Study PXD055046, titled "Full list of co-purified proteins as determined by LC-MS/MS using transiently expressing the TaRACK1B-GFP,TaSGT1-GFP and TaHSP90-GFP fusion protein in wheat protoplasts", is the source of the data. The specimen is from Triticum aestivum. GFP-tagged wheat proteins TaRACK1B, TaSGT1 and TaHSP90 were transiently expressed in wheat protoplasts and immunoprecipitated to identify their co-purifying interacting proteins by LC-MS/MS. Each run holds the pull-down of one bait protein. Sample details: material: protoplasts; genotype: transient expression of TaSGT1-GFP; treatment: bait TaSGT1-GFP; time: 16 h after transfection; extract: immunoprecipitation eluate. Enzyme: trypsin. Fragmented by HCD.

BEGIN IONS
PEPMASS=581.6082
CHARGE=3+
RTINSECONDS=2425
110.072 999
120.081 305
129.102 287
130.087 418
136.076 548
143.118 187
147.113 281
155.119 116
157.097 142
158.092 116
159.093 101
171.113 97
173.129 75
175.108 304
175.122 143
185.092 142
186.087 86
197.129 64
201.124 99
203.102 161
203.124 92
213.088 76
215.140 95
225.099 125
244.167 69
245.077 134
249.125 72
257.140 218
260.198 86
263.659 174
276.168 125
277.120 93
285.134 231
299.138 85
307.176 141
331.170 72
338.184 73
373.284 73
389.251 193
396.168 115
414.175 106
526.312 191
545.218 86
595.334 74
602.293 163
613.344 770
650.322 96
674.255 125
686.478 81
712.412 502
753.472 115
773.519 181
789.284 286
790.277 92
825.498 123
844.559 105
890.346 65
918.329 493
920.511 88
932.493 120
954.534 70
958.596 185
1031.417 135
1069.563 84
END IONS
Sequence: HFEMEDELVSHITR
Match confidence: 0.99
Close rivals: none
Mods: none
Calculated monoisotopic mass: 1741.8094 Da
Precursor mass error: -3.8 ppm
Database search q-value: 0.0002
What each peak is:
- H immonium, 110.072
- F immonium, 120.081
- y1-NH3+, 158.092
- y1+, 175.122
- int(IT-H2O), 197.129
- int(IT), 215.140
- int(SH), 225.099
- int(ED), 245.077
- int(FE-CO), 249.125
- a2+, 257.140
- y4++, 263.659
- y2+, 276.168
- int(FE), 277.120
- b2+, 285.134
- y5++, 307.176
- int(SHI), 338.184
- y3+, 389.251
- b3-H2O+, 396.168
- b3+, 414.175
- y4+, 526.312
- b4+, 545.218
- y5-H2O+, 595.334
- y5+, 613.344
- b5+, 674.255
- y6+, 712.412
- b6+, 789.284
- y7+, 825.498
- b7+, 918.329
- y8+, 954.534
- b8+, 1031.417
- y9+, 1069.563
Probably co-isolated: TTNASSLILIK/2 at m/z 580.85, with y1+ 147.113, b2+ 203.102, y2+ 260.198, y3+ 373.284, y6+ 686.478, y7+ 773.519, y9+ 958.596